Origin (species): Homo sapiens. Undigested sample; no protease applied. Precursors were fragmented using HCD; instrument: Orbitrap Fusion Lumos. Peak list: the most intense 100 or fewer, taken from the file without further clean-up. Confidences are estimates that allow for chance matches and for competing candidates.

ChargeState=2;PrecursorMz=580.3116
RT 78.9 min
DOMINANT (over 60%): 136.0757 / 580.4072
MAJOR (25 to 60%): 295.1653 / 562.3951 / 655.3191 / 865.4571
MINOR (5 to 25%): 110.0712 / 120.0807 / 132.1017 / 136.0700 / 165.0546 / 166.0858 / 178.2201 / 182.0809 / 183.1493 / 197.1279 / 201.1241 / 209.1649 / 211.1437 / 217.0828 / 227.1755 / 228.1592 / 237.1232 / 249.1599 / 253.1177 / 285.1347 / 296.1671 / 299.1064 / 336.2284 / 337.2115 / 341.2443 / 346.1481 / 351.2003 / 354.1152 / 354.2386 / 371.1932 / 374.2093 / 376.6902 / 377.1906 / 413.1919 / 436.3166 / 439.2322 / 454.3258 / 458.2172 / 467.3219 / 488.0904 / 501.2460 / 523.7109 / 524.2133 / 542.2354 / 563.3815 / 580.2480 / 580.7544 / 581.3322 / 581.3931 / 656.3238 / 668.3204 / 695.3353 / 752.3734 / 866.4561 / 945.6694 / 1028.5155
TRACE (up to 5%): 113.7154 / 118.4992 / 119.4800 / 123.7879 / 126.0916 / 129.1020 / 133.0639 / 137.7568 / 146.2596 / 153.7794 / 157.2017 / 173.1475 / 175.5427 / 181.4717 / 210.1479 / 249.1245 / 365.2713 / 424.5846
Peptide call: FHQELPLYI
Estimated confidence: high, 99%
Other possibilities: -
Modifications: none
Chemical formula: C57H82N12O14
Monoisotopic mass: 1158.6073 Da
Bond coverage: 7 of 8
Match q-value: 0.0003
Protein match: General transcription factor 3C polypeptide 5 (GTF3C5, Q9Y5Q8)
Position in protein: 160-168
Species: Homo sapiens
Neutral mass: 1158.609 Da
Order taken from the database: F1-H2
Ions assigned: 132.1017 is y1; 295.1653 is y2; 285.1347 is b2; 413.1919 is b3; 542.2354 is b4; 655.3191 is b5; 752.3734 is b6; 376.6902 is b6^2+; 865.4571 is b7; 1028.5155 is b8; 183.1493 is LP-CO internal; 211.1437 is LP internal; 371.1932 is QEL internal; 374.2093 is PLY internal; 110.0712 is imm(H); 120.0807 is imm(F); 136.0757 is imm(Y); 296.1671 is y2 iso1; 377.1906 is b6^2+ iso1; 656.3238 is b5 iso1; 866.4561 is b7 iso1